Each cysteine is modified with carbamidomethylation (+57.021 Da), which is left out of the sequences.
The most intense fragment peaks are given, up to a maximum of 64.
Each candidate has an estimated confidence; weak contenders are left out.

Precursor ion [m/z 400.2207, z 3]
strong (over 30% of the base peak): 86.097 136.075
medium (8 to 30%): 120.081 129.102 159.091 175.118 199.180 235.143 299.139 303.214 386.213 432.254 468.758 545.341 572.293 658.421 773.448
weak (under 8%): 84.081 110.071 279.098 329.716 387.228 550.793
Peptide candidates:
1. VYYDLLEKR - secure
Modified residues: none
Elemental formula: C56H87N13O16
Theoretical neutral mass: 1197.6394 Da
Mass error: +0.7 ppm
Share of listed intensity explained: 73%
Backbone bonds with an ion: 7 of 8
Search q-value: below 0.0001
Ions assigned: 84.08 -> immonium K-NH3; 86.10 -> immonium L/I; 136.08 -> immonium Y; 175.12 -> y1; 235.14 -> a2; 279.10 -> YD internal; 303.21 -> y2; 329.72 -> y5^2; 387.23 -> y6^2; 432.25 -> y3; 468.76 -> y7^2; 545.34 -> y4; 658.42 -> y5; 773.45 -> y6

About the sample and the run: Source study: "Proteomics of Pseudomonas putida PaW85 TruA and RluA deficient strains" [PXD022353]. The sample was sourced from Pseudomonas putida KT2440. The digesting enzyme was trypsin. Instrument: LTQ Orbitrap XL.